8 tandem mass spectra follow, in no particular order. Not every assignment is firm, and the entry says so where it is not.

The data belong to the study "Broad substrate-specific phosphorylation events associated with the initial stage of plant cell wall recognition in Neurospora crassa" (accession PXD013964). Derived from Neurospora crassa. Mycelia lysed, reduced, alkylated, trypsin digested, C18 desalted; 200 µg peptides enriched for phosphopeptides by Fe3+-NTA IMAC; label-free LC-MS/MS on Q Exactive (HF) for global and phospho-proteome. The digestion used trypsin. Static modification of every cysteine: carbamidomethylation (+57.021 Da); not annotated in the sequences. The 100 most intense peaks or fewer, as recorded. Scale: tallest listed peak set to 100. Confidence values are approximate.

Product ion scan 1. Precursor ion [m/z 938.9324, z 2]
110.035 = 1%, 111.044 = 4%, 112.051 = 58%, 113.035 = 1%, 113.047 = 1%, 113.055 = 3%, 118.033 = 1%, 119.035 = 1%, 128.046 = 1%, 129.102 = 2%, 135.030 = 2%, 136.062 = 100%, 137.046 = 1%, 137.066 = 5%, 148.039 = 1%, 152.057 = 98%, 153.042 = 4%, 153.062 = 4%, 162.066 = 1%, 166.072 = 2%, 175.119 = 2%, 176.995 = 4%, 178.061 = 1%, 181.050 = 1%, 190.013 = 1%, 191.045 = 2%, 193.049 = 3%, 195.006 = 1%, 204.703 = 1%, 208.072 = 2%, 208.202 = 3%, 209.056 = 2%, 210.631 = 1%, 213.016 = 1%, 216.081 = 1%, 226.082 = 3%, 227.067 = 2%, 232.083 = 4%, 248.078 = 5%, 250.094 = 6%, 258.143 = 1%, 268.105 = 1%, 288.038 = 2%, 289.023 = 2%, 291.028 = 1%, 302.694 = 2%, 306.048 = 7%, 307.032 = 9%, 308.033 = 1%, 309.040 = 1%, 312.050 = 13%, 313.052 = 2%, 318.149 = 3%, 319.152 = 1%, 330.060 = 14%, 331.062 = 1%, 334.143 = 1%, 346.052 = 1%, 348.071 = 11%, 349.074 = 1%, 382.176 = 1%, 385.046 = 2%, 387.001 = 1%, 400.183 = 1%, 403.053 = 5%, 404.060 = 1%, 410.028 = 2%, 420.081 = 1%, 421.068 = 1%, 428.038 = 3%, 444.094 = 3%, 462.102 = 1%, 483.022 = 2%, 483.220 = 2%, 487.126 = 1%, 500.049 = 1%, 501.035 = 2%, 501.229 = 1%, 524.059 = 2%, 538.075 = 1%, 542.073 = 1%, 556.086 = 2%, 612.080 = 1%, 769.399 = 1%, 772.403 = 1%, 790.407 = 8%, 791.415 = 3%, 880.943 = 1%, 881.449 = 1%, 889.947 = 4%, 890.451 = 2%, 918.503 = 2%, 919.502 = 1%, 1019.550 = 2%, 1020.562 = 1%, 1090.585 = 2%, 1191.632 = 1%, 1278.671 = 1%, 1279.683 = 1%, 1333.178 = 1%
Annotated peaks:
mz,ion
175.119,y1 +R
790.407,y8
918.503,y9 +K
1019.550,y10 +T
1090.585,y11 +A
1191.632,y12 +T
1278.671,y13 +S
769.399,y16(2+) +GTT
772.403,y8-H2O
400.183,b5-H3PO4
501.229,b6-H3PO4
889.947,precursor-H3PO4(2+)
791.415,y8 iso1
890.451,precursor-H3PO4(2+) iso1
919.502,y9 iso1
1020.562,y10 iso1
1279.683,y13 iso1
Candidate peptides: {"S(ph)ATGTTSTATKPTASSATR": 0.65, "SATGTTS(ph)TATKPTASSATR": 0.05, "SAT(ph)GTTSTATKPTASSATR": 0.05, "SATGT(ph)TSTATKPTASSATR": 0.05, "other": 0.20}
Measured neutral mass: 1875.850 Da

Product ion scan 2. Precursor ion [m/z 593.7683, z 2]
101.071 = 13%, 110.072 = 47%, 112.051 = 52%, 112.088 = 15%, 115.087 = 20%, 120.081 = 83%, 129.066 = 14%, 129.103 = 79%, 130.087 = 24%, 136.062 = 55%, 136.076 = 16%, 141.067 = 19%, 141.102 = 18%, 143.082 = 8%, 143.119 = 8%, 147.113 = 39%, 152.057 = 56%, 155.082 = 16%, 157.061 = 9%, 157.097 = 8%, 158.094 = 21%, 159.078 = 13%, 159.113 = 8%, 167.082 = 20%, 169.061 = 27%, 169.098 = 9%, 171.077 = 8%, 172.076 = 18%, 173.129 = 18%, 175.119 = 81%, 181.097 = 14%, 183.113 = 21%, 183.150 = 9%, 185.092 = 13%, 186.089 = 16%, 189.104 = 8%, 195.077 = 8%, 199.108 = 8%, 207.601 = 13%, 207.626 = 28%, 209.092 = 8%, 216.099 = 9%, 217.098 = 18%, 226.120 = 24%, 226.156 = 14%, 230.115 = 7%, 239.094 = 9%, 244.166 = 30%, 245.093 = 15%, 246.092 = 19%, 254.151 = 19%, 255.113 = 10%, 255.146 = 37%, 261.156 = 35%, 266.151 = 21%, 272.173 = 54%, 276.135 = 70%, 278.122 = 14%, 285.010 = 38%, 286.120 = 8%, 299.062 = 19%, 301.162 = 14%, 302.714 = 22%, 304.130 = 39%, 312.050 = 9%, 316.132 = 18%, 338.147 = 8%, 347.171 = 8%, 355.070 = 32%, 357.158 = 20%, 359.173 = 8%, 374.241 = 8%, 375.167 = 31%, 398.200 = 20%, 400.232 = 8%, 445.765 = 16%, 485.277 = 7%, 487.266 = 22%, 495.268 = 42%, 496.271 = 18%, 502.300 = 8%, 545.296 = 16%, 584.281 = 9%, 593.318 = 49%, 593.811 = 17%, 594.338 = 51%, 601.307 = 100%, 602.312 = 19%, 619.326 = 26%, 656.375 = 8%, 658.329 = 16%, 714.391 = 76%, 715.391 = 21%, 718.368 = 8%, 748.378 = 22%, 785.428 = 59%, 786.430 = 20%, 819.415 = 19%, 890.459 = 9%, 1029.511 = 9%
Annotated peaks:
mz,ion
175.119,y1 +R
272.173,y2 +P
487.266,y4 +TN
601.307,y5 +N
714.391,y6 +I
785.428,y7 +A
158.094,y1-NH3
255.146,y2-NH3
584.281,y5-NH3
157.061,b2-H3PO4
304.130,b3-H3PO4
375.167,b4-H3PO4
112.088,imm R-NH3
120.081,imm F
602.312,y5 iso1
715.391,y6 iso1
786.430,y7 iso1
Candidate peptides: {"SS(ph)FAINTNPR": 0.70, "S(ph)SFAINTNPR": 0.30}
Measured neutral mass: 1185.522 Da

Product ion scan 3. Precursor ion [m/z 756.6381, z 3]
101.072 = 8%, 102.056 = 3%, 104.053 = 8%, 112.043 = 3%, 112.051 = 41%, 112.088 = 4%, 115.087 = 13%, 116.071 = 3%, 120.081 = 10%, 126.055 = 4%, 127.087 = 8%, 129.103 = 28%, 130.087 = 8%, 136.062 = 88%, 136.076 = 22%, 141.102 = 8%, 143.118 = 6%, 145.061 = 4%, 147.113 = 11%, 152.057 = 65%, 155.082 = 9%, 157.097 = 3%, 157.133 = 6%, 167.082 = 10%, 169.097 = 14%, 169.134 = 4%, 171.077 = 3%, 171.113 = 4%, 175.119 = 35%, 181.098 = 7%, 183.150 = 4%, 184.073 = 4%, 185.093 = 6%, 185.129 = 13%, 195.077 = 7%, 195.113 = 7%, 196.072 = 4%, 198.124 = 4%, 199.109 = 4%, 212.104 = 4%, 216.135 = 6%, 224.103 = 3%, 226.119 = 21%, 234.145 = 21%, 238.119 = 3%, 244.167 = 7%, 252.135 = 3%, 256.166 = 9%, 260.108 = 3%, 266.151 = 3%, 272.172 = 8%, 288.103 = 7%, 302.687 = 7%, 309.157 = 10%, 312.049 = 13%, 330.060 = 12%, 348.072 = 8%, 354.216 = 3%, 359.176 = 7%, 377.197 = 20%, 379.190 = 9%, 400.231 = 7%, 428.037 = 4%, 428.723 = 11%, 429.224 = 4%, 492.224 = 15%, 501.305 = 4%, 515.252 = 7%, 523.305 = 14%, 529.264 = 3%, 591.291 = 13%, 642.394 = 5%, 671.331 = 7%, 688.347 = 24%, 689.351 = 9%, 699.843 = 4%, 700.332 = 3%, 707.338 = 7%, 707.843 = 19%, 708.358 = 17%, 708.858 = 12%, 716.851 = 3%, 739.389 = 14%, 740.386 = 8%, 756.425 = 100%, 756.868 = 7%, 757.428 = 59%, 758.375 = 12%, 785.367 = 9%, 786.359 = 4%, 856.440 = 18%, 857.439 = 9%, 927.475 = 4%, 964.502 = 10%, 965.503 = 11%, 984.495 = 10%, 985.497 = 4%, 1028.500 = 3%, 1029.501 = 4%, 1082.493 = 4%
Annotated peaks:
mz,ion
175.119,y1 +R
377.197,y3 +MA
492.224,y4 +D
591.291,y5 +V
688.347,y6 +P
145.061,b2 +GS
379.190,y7-H3PO4(2+)
856.440,y8-H3PO4
428.723,y8-H3PO4(2+)
927.475,y9-H3PO4
984.495,y10-H3PO4
101.072,imm Q
104.053,imm M
112.088,imm R-NH3
136.076,imm Y
429.224,y8-H3PO4(2+) iso1
689.351,y6 iso1
857.439,y8-H3PO4 iso1
985.497,y10-H3PO4 iso1
Candidate peptides: {"GSSSNM(ox)YQGGGGSGAVS(ph)PVDMAR": 0.90}
PTMs: oxidation on M6 and phosphorylation on S17 | Monoisotopic mass: 2266.8984 Da | Mass error: -2.6 ppm | Measured neutral mass: 2266.892 Da | Order taken from the database: G1-S2, S3-S17, M21-A22

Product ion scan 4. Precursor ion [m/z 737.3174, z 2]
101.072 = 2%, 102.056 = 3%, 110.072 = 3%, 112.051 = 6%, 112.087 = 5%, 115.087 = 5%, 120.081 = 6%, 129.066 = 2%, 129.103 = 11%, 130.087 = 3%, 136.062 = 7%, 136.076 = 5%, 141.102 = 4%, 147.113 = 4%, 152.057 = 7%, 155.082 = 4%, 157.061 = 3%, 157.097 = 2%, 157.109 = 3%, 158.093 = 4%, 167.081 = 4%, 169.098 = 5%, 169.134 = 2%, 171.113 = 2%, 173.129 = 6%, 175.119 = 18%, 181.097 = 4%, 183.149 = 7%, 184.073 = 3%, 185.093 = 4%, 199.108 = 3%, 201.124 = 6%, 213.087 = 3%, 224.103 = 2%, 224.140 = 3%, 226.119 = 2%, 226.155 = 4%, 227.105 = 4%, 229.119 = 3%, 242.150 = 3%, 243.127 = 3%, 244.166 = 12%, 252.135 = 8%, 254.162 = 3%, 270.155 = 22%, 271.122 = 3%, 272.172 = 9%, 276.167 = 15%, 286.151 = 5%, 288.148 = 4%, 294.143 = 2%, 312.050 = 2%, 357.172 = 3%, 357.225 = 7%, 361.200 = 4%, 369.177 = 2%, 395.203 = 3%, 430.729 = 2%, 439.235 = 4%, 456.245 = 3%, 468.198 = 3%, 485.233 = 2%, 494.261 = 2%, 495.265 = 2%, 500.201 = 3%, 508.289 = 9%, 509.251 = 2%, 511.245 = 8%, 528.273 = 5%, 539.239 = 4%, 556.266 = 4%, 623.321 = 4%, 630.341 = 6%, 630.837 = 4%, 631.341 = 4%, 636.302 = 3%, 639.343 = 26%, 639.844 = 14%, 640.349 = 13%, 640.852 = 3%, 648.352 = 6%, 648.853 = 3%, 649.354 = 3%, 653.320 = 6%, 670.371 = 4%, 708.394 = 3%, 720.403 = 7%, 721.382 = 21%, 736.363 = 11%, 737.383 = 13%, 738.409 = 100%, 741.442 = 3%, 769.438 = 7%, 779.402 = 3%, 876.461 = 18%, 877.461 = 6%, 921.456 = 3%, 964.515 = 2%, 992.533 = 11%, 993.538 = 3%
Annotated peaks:
mz,ion
175.119,y1 +R
395.203,y3 +GY
508.289,y4 +I
623.321,y5 +D
779.402,y7 +GV
876.461,y8 +P
157.109,y1-H2O
158.093,y1-NH3
157.061,b2-H3PO4
500.201,b5-H3PO4
112.087,imm R-NH3
136.076,imm Y
877.461,y8 iso1
Candidate peptides: {"SS(ph)LDDPGVDIGYR": 0.55, "S(ph)SLDDPGVDIGYR": 0.35}
Measured neutral mass: 1472.620 Da

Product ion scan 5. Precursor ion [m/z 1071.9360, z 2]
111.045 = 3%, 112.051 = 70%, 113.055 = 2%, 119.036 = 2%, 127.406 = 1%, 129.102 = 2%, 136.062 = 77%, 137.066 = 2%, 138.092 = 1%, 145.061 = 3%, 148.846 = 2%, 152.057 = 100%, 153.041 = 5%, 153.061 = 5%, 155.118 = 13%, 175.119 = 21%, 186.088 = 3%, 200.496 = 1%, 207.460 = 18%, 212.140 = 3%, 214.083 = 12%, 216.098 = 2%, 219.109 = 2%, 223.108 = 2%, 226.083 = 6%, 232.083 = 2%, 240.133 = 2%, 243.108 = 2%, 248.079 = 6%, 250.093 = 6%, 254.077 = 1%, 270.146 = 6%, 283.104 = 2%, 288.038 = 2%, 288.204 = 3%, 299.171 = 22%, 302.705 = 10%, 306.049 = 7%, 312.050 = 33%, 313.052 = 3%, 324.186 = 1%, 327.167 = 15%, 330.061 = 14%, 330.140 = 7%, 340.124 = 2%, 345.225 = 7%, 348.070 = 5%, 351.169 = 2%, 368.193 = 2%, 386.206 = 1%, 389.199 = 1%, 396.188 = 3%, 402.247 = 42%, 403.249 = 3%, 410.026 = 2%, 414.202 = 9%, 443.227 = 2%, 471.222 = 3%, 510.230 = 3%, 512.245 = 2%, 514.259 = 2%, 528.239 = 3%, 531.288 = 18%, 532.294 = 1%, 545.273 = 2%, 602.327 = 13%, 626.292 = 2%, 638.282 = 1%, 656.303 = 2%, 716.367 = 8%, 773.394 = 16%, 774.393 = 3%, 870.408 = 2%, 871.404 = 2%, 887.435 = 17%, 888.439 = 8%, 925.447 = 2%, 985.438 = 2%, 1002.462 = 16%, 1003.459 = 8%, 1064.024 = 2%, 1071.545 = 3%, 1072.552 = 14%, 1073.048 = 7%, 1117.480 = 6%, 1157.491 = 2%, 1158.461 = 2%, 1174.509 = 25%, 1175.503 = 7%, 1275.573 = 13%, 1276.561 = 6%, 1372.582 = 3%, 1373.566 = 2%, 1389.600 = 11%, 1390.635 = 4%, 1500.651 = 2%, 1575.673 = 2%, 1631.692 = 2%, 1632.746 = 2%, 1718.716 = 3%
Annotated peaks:
mz,ion
175.119,y1 +R
288.204,y2 +L
345.225,y3 +G
402.247,y4 +G
531.288,y5 +E
602.327,y6 +A
716.367,y7 +N
773.394,y8 +G
887.435,y9 +N
1002.462,y10 +D
1117.480,y11 +D
1174.509,y12 +G
638.282,y13(2+) +T
1389.600,y14 +N
1631.692,y17 +GGQ
145.061,b2 +SG
514.259,y5-NH3
870.408,y9-NH3
985.438,y10-NH3
1157.491,y12-NH3
1372.582,y14-NH3
214.083,b3-H3PO4
327.167,b4-H3PO4
414.202,b5-H3PO4
471.222,b6-H3PO4
528.239,b7-H3PO4
656.303,b8-H3PO4
1158.461,b13-H3PO4
243.108,internal GGQ
330.140,internal SGGQ
403.249,y4 iso1
532.294,y5 iso1
774.393,y8 iso1
871.404,y9-NH3 iso1
888.439,y9 iso1
1003.459,y10 iso1
1175.503,y12 iso1
Candidate peptides: {"SGS(ph)ISGGQNTGDDNGNAEGGLR": 0.60, "SGSIS(ph)GGQNTGDDNGNAEGGLR": 0.40}
Measured neutral mass: 2141.857 Da

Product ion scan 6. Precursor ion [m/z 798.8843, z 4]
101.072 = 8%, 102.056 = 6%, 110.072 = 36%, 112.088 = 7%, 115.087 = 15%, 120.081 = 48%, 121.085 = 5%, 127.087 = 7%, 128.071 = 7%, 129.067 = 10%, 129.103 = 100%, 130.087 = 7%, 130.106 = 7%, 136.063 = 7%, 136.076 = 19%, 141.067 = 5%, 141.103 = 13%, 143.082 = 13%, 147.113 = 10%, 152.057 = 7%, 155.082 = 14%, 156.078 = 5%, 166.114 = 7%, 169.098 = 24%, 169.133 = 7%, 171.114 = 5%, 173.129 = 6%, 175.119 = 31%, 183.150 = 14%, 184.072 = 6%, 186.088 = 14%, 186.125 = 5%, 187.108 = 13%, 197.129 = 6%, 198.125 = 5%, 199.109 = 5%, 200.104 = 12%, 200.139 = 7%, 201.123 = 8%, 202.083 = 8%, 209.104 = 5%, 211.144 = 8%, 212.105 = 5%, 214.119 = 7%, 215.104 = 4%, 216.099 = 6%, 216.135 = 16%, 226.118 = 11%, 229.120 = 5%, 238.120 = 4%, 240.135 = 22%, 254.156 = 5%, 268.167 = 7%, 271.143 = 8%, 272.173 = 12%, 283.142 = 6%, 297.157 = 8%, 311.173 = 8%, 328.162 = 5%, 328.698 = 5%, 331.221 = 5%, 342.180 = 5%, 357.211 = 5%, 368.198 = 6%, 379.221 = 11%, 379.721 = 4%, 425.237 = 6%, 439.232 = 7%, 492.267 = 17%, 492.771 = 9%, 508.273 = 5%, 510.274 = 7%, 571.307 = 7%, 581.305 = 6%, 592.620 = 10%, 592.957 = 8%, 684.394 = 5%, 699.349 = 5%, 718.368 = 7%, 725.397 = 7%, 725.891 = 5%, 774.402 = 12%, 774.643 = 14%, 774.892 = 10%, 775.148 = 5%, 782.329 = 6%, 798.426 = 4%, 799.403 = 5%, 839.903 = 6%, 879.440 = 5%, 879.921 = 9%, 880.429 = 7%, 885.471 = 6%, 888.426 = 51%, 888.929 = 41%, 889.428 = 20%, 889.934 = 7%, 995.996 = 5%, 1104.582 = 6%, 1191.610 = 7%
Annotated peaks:
mz,ion
175.119,y1 +R
331.221,y2 +R
166.114,y2(2+)
328.698,y5(2+) +PVE
379.221,y6(2+) +T
492.267,y8(2+) +PE
699.349,y12(2+)
839.903,y15(2+) +SGH
888.426,y16(2+) +P
592.620,y16(3+)
995.996,y18(2+) +SK
879.921,y16-NH3(2+)
226.118,b3-H3PO4
1104.582,b12-H3PO4
1191.610,b13-H3PO4
129.103,a2
774.402,precursor-H3PO4(4+)
216.099,internal GTG
102.056,imm E
110.072,imm H
112.088,imm R-NH3
130.106,a2 iso1
379.721,y6(2+) iso1
492.771,y8(2+) iso1
592.957,y16(3+) iso1
880.429,y16-NH3(2+) iso1
888.929,y16(2+) iso1
889.428,y16(2+) iso2
889.934,y16(2+) iso3
Candidate peptides: {"GVS(ph)PRPIEGTGASKPSGHNNGEPETPVERR": 0.85, "other": 0.15}
PTMs: phosphorylation on S3 | Monoisotopic mass: 3191.5109 Da | Mass error: -0.9 ppm | Measured neutral mass: 3191.508 Da | Order taken from the database: G1-A12, S13-K14, S16-H18, N19-E22, P23-E24, P26-E28

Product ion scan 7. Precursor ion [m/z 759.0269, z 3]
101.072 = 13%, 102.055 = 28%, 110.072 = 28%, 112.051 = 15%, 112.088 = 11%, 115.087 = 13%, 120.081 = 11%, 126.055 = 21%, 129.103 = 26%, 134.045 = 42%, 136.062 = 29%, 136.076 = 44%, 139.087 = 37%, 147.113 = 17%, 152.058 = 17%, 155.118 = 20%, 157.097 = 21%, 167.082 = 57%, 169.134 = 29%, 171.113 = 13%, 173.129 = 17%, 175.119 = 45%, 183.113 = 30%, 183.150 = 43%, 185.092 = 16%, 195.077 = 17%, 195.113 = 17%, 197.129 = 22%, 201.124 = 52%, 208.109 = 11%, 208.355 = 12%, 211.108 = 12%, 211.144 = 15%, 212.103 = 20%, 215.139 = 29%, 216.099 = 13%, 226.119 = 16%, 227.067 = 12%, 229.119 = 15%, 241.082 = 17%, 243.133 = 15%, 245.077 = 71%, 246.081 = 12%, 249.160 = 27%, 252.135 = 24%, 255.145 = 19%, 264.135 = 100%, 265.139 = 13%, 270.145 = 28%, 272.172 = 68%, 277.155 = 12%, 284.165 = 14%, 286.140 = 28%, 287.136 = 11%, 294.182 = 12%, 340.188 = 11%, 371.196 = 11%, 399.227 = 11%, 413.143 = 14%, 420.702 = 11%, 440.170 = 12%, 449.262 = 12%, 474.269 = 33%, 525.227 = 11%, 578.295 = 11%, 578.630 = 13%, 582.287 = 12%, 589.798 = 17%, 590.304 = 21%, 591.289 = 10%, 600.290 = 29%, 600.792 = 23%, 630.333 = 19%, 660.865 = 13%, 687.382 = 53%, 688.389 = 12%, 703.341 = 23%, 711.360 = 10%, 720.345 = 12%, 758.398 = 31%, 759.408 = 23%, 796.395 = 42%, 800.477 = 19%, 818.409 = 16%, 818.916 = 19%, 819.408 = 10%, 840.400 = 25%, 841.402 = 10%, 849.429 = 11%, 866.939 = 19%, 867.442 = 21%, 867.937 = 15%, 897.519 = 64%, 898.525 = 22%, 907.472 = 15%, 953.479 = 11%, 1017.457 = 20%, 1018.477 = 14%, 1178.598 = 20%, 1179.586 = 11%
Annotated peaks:
mz,ion
175.119,y1 +R
272.172,y2 +P
687.382,y7
800.477,y8 +L
897.519,y9 +P
449.262,y9(2+)
711.360,y14(2+)
243.133,b2 +EL
600.290,b6
255.145,y2-NH3
582.287,b6-H2O
102.055,a1
215.139,a2
101.072,imm Q
112.088,imm R-NH3
688.389,y7 iso1
898.525,y9 iso1
Candidate peptides: {"ELASQASS(ph)PPDNTPLGSSALPR": 0.45, "ELAS(ph)QASSPPDNTPLGSSALPR": 0.20, "ELASQASSPPDNT(ph)PLGSSALPR": 0.10, "ELASQAS(ph)SPPDNTPLGSSALPR": 0.10}
Measured neutral mass: 2274.059 Da

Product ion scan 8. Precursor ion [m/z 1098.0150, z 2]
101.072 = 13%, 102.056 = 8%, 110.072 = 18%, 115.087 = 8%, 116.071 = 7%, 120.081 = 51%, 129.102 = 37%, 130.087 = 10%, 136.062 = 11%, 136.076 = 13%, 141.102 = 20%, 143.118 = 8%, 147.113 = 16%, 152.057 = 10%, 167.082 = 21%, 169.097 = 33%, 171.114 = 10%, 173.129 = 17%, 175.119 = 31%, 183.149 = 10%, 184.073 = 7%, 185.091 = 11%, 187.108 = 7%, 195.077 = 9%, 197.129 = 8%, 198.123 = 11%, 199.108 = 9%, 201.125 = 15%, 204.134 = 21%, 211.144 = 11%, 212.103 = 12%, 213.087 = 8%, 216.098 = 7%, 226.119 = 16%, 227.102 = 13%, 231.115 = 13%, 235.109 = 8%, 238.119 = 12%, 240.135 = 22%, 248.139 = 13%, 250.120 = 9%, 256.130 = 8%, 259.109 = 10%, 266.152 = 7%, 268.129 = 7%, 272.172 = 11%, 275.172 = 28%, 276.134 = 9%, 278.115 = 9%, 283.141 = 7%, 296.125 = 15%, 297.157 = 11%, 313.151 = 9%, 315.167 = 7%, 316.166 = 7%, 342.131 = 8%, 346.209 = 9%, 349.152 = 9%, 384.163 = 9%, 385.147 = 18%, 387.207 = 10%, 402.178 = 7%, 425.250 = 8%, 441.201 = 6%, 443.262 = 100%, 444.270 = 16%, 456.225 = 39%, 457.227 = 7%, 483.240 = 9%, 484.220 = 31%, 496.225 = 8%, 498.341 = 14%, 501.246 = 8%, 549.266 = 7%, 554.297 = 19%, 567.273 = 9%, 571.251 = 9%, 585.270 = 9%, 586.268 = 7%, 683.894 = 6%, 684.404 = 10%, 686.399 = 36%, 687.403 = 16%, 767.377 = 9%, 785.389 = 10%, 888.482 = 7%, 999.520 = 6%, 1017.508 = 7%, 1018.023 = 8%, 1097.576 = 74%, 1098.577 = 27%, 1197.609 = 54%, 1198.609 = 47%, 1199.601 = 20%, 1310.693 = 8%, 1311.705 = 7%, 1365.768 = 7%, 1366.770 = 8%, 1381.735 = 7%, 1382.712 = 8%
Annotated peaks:
mz,ion
147.113,y1 +K
204.134,y2 +G
275.172,y3 +A
346.209,y4 +A
443.262,y5 +P
684.404,y7 +LQ
276.134,b2 +QF
129.102,y1-H2O
130.087,y1-NH3
187.108,y2-NH3
554.297,y6-NH3
259.109,b2-NH3
402.178,b4-H2O
501.246,b5-H2O
101.072,a1
248.139,a2
240.135,internal PAA
297.157,internal QPA
349.152,internal NSF
120.081,imm F
Candidate peptides: {"QFGSVSSVNSFS(ph)GFLQPAAGK": 0.25, "QFGSVSSVNS(ph)FSGFLQPAAGK": 0.20, "QFGSVS(ph)SVNSFSGFLQPAAGK": 0.15, "QFGSVSS(ph)VNSFSGFLQPAAGK": 0.15, "other": 0.25}
Measured neutral mass: 2194.015 Da